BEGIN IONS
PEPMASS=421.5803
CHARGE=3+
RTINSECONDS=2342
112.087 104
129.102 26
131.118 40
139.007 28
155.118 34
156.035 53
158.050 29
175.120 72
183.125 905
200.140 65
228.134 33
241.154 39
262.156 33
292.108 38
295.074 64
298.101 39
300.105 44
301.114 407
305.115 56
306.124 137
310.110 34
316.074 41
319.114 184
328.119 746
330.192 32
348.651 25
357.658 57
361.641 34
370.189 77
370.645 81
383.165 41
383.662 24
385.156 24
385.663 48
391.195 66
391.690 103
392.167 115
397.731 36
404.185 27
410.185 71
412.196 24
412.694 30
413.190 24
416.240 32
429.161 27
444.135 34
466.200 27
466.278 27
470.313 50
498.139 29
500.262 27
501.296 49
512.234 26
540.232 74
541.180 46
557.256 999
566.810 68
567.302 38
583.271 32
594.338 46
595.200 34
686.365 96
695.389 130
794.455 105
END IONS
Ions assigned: 466.278 -> y3, 594.338 -> y4, 695.389 -> y5, 794.455 -> y6, 397.731 -> y6 2+, 129.102 -> y1-H2O, 566.810 -> y9-NH3 2+, 112.087 -> imm(R-NH3)
What it could be:
1. LQNIVTQYRK (probable, 90%)
Modifications: none
Precursor mass error: +3.8 ppm
Bonds covered: 4 of 9
Measured neutral mass: 1261.719 Da

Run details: Proteolysis was carried out with trypsin. Instrument and fragmentation method: Orbitrap Fusion Lumos, HCD.